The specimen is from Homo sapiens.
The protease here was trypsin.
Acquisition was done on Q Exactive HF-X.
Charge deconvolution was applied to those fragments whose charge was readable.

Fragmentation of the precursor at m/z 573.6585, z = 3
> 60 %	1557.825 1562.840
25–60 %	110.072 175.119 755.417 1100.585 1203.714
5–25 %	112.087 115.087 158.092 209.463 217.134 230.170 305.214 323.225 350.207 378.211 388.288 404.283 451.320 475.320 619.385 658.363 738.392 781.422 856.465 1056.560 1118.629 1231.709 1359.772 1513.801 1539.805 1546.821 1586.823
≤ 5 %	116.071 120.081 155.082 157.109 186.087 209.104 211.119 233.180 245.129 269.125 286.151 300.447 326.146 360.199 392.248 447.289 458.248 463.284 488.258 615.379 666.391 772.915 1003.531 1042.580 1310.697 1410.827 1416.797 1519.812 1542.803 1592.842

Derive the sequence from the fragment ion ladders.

A precursor at m/z 573.6585 with charge 3+ means a neutral mass of 1717.954 Da.

y-ion series, C-terminus onward, starting at 19.018 (water plus a proton):
y1 175.119: +156.101 = R
y3 360.199: +185.080 = a gap that could be A + N, or G + Q
y4 488.258: +128.059 = Q
y6 658.363: +170.105 = a gap that could be A + V, or G + L/I
y7 755.417: +97.054 = P
y8 856.465: +101.048 = T
y9 1003.531: +147.066 = F
y10 1100.585: +97.054 = P
From the end of the y ladder to the whole peptide (MH+): 618.38 = an open gap

Reading from the N-terminal end, the b series starts at a proton (1.007):
b1 392.248: +391.241 = S with the terminal +304.21
b2 463.284: +71.036 = A
b3 619.385: +156.101 = R
b? 1118.629: +499.244 = an open gap
b? 1231.709: +113.080 = L/I
b? 1359.772: +128.063 = Q
b? 1416.797: +57.025 = G
Remainder from the last b ion to MH+ minus water: 284.15 = a gap that could be Q + R

Across the two ladders, b 1118.629 to the complement of y 658.363: 57.02 = G
Across the two ladders, b 1416.797 to the complement of y 175.119: 128.05 = Q

Spectrum assigned to (+304.21)-SARPFTPGLQGQR (calc. 1717.955 Da). The mass differences alone cannot distinguish L from I.

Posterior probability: 99%
Fragment matches: 112.087 = R-NH3 immonium, 120.081 = F immonium, 157.109 = y1-H2O, 158.092 = y1-NH3, 175.119 = y1, 286.151 = y2-NH3, 305.214 = whole tag, 350.207 = b4-NH3++, 360.199 = y3, 378.211 = y7++, 392.248 = b1, 463.284 = b2, 488.258 = y4, 619.385 = b3, 658.363 = y6, 738.392 = y7-NH3, 755.417 = y7, 856.465 = y8, 1003.531 = y9, 1100.585 = y10, 1118.629 = b8, 1203.714 = a9, 1231.709 = b9, 1310.697 = y12-NH3, 1359.772 = b10, 1416.797 = b11